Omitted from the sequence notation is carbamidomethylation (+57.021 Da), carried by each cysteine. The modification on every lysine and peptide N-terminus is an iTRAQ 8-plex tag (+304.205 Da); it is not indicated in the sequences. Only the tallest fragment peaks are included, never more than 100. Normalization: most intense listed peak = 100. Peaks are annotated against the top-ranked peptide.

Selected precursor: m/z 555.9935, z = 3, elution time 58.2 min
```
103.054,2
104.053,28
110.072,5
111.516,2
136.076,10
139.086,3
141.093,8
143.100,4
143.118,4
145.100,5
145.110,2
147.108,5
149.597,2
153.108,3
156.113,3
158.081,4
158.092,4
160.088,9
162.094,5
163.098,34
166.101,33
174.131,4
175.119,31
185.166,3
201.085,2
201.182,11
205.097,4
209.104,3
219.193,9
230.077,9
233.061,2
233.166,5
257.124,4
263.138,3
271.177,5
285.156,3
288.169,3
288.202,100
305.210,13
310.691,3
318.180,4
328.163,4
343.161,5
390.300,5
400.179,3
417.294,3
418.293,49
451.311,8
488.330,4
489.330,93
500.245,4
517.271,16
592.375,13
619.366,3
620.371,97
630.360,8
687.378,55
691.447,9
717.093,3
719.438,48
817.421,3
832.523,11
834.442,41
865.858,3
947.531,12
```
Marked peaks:
175.119 y1 +R
288.202 y2 +I
517.271 y4 +ND
630.360 y5 +I
687.378 y6 +G
834.442 y7 +F
947.531 y8 +L
418.293 b1 +I
489.330 b2 +A
620.371 b3 +M
719.438 b4 +V
832.523 b5 +L
158.092 y1-NH3
271.177 y2-NH3
500.245 y4-NH3
817.421 y7-NH3
390.300 a1
592.375 a3
691.447 a4
205.097 int(FG)
230.077 int(ND)
285.156 int(GIN)
318.180 int(LFG)
343.161 int(IND)
400.179 int(GIND)
104.053 M immonium
305.210 intact tag
Best hit: IAMVLFGINDIR
Probability correct: 99%
Could also be: none
Formula: C69[13C]7H128N19[15N]O19S; Precursor mass error: -0.2 ppm; Matched intensity: 75%; Backbone bonds with an ion: 10 of 11; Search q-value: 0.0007; Protein: FDX-ACB domain-containing protein (PCOR1329_LOCUS48550, A0ABN9ULJ9); Residues: 59-70

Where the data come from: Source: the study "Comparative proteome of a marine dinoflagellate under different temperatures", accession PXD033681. Material from Prorocentrum donghaiense was analysed. The study asks how temperature changes the proteome of the marine dinoflagellate Prorocentrum donghaiense. Cultures were acclimated semi-continuously at 19, 22, 25 and 28 °C, and two biological replicates per temperature were combined in one iTRAQ 8-plex set that was fractionated before LC-MS/MS. Peptides were produced with trypsin as the protease. Mass spectrometer Q Exactive, fragmentation HCD.